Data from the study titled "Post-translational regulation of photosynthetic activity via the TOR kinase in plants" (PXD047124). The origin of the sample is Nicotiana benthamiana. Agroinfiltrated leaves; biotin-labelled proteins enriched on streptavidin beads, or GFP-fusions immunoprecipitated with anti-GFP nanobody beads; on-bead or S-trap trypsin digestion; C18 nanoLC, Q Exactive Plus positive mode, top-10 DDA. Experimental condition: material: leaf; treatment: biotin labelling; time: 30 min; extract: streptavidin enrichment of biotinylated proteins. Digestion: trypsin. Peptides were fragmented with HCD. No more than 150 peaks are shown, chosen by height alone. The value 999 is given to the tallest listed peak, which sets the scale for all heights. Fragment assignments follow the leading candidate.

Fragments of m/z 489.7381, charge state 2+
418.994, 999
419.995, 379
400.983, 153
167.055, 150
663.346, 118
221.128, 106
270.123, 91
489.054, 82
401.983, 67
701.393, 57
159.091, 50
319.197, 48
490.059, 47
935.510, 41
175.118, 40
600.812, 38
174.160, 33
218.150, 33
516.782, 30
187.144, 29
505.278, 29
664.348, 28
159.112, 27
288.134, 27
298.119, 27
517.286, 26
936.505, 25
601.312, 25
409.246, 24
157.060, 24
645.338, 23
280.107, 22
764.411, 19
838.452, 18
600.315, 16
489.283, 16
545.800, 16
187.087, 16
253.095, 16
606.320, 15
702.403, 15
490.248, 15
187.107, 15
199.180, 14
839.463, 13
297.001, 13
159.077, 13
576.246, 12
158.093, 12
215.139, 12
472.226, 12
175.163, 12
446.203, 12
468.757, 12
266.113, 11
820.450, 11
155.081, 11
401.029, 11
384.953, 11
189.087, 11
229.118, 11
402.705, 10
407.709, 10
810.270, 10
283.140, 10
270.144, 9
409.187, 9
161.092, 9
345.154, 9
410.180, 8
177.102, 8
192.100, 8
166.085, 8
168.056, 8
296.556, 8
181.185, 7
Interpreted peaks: immonium W 159.091 | y2+ 218.150 | a2+ 288.134 | b2-H2O+ 298.119 | y3+ 319.197 | a3+ 345.154 | y4+ 505.278 | y5+ 606.320 | y6-H2O+ 645.338 | y6+ 663.346 | y6+ 13C 664.348
Suggested sequence: EWGTWTAK, high
Mods: none
Calculated monoisotopic mass: 977.4607 Da
Mass error: +1.0 ppm
Cleavages seen: 5 of 7
Observed mass: 977.462 Da
Order taken from the database: E1-W2, A7-K8